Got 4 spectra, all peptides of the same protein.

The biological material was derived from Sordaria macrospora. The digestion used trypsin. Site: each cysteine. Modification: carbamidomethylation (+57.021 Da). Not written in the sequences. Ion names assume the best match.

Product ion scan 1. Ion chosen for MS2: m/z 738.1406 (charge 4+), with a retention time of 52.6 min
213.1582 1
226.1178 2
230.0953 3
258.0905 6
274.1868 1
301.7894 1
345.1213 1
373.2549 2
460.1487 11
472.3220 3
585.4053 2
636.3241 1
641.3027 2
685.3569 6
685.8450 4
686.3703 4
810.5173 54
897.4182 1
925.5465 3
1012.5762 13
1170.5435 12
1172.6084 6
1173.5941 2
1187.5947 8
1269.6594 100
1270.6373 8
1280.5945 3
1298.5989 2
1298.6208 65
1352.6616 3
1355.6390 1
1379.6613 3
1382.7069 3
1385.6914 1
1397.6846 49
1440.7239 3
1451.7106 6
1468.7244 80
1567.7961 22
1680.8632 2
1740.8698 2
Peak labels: 274.1868: y2; 373.2549: y3; 472.3220: y4; 585.4053: y5; 810.5173: y7; 925.5465: y8; 1012.5762: y9; 1172.6084: y10; 1269.6594: y11; 213.1582: b2; 686.3703: b6; 1298.6208: b12; 1397.6846: b13; 1468.7244: b14; 1567.7961: b15; 1680.8632: b16; 1280.5945: b12-H2O; 641.3027: b12-NH3 2+; 1379.6613: b13-H2O; 1451.7106: b14-NH3; 1440.7239: a14; 226.1178: int PQ; 230.0953: int PC-CO; 258.0905: int PC; 345.1213: int PCS; 460.1487: int PCSD
Peptide call: VLAHQHPNASDQVAVIPCSDPQLVVVR (very strong, 99%)

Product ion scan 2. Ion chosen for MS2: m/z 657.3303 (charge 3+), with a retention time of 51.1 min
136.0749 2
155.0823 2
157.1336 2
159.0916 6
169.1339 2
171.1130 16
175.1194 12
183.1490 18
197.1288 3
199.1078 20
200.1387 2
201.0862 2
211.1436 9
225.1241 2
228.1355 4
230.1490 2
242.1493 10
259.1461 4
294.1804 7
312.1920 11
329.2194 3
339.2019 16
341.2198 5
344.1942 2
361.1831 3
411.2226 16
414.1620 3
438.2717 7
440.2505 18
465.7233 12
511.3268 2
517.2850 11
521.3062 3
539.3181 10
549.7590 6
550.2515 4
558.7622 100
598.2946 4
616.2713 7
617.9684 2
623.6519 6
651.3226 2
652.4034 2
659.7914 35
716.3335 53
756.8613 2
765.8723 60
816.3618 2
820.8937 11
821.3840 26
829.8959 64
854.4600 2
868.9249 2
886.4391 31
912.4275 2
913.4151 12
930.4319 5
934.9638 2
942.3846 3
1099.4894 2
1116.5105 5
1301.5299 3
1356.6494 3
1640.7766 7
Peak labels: 175.1194: y1; 361.1831: y3; 517.2850: y4; 259.1461: y4 2+; 930.4319: y9; 465.7233: y9 2+; 1116.5105: y10; 558.7622: y10 2+; 616.2713: y11 2+; 659.7914: y12 2+; 716.3335: y13 2+; 765.8723: y14 2+; 829.8959: y15 2+; 886.4391: y16 2+; 934.9638: y17 2+; 199.1078: b2; 312.1920: b3; 440.2505: b4; 539.3181: b5; 652.4034: b6; 854.4600: b8; 816.3618: y8-NH3; 912.4275: y9-H2O; 913.4151: y9-NH3; 1099.4894: y10-NH3; 549.7590: y10-H2O 2+; 550.2515: y10-NH3 2+; 756.8613: y14-H2O 2+; 1640.7766: y15-H2O; 820.8937: y15-H2O 2+; 821.3840: y15-NH3 2+; 294.1804: b3-H2O; 521.3062: b5-H2O; 171.1130: a2; 511.3268: a5; 651.3226: p-H2O 3+; 155.0823: int PG; 183.1490: int PI-CO; 200.1387: int QV-CO; 211.1436: int PI; 228.1355: int QV; 242.1493: int IQ; 339.2019: int PIQ; 341.2198: int IQV; 414.1620: int PGSGD; 438.2717: int PIQV; 159.0916: W immonium
Peptide call: TPIQVISDWPGSGDRGER (very strong, 99%)

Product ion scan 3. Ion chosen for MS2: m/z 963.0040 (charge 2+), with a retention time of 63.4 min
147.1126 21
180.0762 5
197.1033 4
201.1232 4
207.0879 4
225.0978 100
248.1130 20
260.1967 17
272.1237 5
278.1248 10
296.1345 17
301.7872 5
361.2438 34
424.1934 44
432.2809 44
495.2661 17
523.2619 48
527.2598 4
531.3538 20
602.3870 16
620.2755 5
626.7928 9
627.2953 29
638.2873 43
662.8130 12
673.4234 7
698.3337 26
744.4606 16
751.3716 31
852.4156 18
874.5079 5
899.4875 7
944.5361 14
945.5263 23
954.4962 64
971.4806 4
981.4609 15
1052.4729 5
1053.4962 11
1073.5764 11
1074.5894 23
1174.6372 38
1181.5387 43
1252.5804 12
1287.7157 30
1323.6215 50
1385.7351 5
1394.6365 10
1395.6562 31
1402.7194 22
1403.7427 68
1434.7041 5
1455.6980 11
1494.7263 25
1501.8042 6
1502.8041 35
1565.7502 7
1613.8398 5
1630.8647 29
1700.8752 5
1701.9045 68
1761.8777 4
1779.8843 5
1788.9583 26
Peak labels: 147.1126: y1; 260.1967: y2; 361.2438: y3; 432.2809: y4; 531.3538: y5; 602.3870: y6; 673.4234: y7; 744.4606: y8; 944.5361: y10; 1073.5764: y11; 1174.6372: y12; 1287.7157: y13; 1501.8042: y15; 225.0978: b2; 296.1345: b3; 424.1934: b4; 523.2619: b5; 638.2873: b6; 751.3716: b7; 852.4156: b8; 981.4609: b9; 1181.5387: b11; 1252.5804: b12; 626.7928: b12 2+; 1323.6215: b13; 207.0879: b2-H2O; 278.1248: b3-H2O; 620.2755: b6-H2O; 1761.8777: b18-NH3; 197.1033: a2; 495.2661: a5; 954.4962: p-NH3 2+; 272.1237: int AEA
Peptide call: HSAQVDLTEAEAAAVATLK (very strong, 99%)

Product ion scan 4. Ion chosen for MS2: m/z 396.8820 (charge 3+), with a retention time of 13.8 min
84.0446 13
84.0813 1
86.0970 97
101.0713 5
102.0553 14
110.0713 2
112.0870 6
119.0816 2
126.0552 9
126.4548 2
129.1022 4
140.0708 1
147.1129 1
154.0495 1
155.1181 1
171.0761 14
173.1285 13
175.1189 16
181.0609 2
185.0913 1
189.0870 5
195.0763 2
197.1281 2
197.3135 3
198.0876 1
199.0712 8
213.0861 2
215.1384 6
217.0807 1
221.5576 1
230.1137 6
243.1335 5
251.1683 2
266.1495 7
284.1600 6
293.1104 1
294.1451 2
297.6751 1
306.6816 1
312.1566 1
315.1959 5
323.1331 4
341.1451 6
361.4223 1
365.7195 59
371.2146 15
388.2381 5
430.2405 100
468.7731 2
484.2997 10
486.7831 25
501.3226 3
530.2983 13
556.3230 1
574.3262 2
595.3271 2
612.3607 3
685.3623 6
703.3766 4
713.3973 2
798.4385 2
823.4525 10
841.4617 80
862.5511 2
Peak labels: 175.1189: y1; 388.2381: y3; 501.3226: y4; 251.1683: y4 2+; 315.1959: y5 2+; 365.7195: y6 2+; 430.2405: y7 2+; 486.7831: y8 2+; 530.2983: y9 2+; 217.0807: b2; 371.2146: y3-NH3; 484.2997: y4-NH3; 612.3607: y5-NH3; 306.6816: y5-NH3 2+; 841.4617: y7-H2O; 199.0712: b2-H2O; 312.1566: b3-H2O; 102.0553: a1; 189.0870: a2; 215.1384: int IE-CO; 230.1137: int TQ; 243.1335: int IE; 84.0446: E-H2O immonium; 86.0970: L/I immonium; 101.0713: Q immonium; 112.0870: R-NH3 immonium
Peptide call: ESIETQIGRR (very strong, 99%)

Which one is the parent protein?
Hsp70 family chaperone (SMACR_03001, A0A8S9A319).

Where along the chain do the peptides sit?
TPIQVISDWPGSGDRGER (28-45), ESIETQIGRR (130-139), HSAQVDLTEAEAAAVATLK (185-203), VLAHQHPNASDQVAVIPCSDPQLVVVR (395-421).

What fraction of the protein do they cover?
74/621 residues (12%).